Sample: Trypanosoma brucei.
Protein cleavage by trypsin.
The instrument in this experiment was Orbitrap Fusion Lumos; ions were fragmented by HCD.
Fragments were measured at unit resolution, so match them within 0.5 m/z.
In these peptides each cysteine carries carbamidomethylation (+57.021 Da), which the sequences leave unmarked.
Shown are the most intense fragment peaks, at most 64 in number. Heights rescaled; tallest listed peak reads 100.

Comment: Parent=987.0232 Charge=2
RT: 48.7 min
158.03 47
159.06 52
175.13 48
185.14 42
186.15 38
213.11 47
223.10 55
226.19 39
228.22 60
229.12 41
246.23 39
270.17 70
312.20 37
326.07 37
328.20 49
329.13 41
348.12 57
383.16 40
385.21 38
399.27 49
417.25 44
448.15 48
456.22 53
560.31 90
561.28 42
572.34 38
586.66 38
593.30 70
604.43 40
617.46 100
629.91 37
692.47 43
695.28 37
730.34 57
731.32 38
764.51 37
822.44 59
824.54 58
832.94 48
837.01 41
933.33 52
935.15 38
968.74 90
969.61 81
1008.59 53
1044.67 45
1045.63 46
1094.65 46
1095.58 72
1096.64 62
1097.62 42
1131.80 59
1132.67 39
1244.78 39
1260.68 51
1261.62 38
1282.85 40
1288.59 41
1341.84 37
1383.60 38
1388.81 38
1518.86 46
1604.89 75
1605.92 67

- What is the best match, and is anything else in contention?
  VLGVSEQESSQVISLQNR, probability 99%

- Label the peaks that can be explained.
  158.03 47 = ?
159.06 52 = ?
175.13 48 = y1
185.14 42 = a2
186.15 38 = ?
213.11 47 = b2
223.10 55 = ?
226.19 39 = ?
228.22 60 = ?
229.12 41 = ?
246.23 39 = ?
270.17 70 = b3
312.20 37 = ?
326.07 37 = ?
328.20 49 = ?
329.13 41 = ?
348.12 57 = ?
383.16 40 = ?
385.21 38 = ?
399.27 49 = y3-H2O
417.25 44 = y3
448.15 48 = ?
456.22 53 = b5
560.31 90 = ?
561.28 42 = ?
572.34 38 = ?
586.66 38 = ?
593.30 70 = ?
604.43 40 = ?
617.46 100 = y5
629.91 37 = ?
692.47 43 = ?
695.28 37 = ?
730.34 57 = y6
731.32 38 = ?
764.51 37 = ?
822.44 59 = ?
824.54 58 = ?
832.94 48 = ?
837.01 41 = ?
933.33 52 = ?
935.15 38 = ?
968.74 90 = ?
969.61 81 = ?
1008.59 53 = ?
1044.67 45 = y9
1045.63 46 = ?
1094.65 46 = ?
1095.58 72 = ?
1096.64 62 = ?
1097.62 42 = ?
1131.80 59 = y10
1132.67 39 = y10 M+1
1244.78 39 = ?
1260.68 51 = y11
1261.62 38 = y11 M+1
1282.85 40 = ?
1288.59 41 = ?
1341.84 37 = ?
1383.60 38 = ?
1388.81 38 = y12
1518.86 46 = ?
1604.89 75 = y14
1605.92 67 = y14 M+1

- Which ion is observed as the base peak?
  m/z 617.46 is due to y5, that is, the last 5 residues (SLQNR), charge 1+.

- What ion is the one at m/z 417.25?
  The peak at m/z 417.25 belongs to y3, i.e. the last 3 residues (QNR), charge 1+.

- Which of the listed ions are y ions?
  y1, y3, y5, y6, y9, y10, y11, y12 and y14.

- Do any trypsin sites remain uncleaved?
  No.